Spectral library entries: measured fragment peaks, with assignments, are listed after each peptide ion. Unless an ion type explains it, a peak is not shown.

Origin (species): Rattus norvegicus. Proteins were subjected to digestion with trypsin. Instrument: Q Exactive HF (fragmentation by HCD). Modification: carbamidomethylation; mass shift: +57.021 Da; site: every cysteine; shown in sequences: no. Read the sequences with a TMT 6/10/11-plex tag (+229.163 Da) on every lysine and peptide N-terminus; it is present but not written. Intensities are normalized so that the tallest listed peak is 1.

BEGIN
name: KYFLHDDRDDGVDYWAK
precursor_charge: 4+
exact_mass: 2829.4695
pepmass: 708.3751
peak_mz | int | assignment
--- | --- | ---
110.072 | 0.38 | imm(H)
120.081 | 0.22 | imm(F)
136.076 | 0.37 | imm(Y)
159.092 | 0.36 | imm(W)
230.171 | 0.51 | tag ion
376.277 | 0.99 | y1
447.314 | 0.83 | y2
449.283 | 0.18 | b3(2+)
588.643 | 0.40 | b10(3+)
631.871 | 0.43 | b6(2+)
633.397 | 0.36 | y3
679.016 | 1.00 | b13(3+)
689.385 | 0.12 | b7(2+)
733.373 | 0.23 | b14(3+)
784.883 | 0.28 | y11(2+)
796.457 | 0.43 | y4
1018.023 | 0.26 | b13(2+)
1067.575 | 0.15 | y7
END
Posterior probability: 99%

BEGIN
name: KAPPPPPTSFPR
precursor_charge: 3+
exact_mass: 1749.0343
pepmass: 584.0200
peak_mz | int | assignment
--- | --- | ---
120.081 | 0.13 | imm(F)
175.120 | 0.18 | y1
230.171 | 0.76 | tag ion
255.145 | 0.16 | y2-NH3
272.173 | 0.09 | y2
294.218 | 0.22 | b1(2+)
329.737 | 0.94 | b2(2+)
378.263 | 1.00 | b3(2+)
401.218 | 0.16 | y7(2+)
426.790 | 0.22 | b4(2+)
449.743 | 0.21 | y8(2+)
498.268 | 0.21 | y9(2+)
546.800 | 0.11 | y10(2+)
587.430 | 0.24 | b1
630.473 | 0.08 | a2
658.471 | 0.29 | b2
704.373 | 0.30 | y6
801.427 | 0.59 | y7
898.480 | 0.64 | y8
995.536 | 0.39 | y9
1092.587 | 0.30 | y10
1163.630 | 0.08 | y11
END
Posterior probability: 99%